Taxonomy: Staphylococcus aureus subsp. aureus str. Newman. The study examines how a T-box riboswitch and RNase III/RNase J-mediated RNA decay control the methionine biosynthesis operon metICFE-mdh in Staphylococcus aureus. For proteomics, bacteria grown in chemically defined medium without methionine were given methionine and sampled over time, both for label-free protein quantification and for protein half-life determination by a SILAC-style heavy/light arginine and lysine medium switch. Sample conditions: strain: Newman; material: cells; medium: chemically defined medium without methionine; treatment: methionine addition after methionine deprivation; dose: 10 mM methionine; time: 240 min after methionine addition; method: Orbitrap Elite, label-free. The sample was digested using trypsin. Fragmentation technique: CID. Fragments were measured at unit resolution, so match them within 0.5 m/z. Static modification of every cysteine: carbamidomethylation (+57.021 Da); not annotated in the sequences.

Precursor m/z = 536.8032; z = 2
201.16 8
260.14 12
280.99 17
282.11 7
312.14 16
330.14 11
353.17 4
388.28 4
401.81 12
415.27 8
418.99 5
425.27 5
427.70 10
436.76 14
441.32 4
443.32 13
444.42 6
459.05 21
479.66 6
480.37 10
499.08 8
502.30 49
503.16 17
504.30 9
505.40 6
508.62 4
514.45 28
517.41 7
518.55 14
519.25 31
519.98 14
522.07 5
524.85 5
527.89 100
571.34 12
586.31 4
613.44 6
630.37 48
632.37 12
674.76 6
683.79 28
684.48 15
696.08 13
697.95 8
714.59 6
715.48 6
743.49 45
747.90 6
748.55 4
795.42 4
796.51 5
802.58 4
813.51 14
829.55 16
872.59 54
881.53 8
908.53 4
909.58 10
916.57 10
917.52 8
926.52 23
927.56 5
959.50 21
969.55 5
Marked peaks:
ion	m/z
y2	260.14
y3	388.28
y4	502.30
y5	630.37
y6	743.49
y7	872.59
y7 2+	436.76
y8	959.50
y8 2+	480.37
b2	201.16
b3	330.14
b4	443.32
b5	571.34
b7	813.51
b8	926.52
y5-NH3	613.44
b3-H2O	312.14
b4-H2O	425.27
b7-H2O	795.42
b7-NH3	796.51
b8-H2O	908.53
b8-NH3	909.58
a4	415.27
prec-H2O 2+	527.89
y4 M+1	503.16
b8 M+1	927.56
Best candidate: LSELQNQLK (0.99)
Intensity explained: 57%
Bonds covered: 8 of 8
Protein: DNA mismatch repair protein MutS (mutS, A6QGJ4)
Protein's organism: Staphylococcus aureus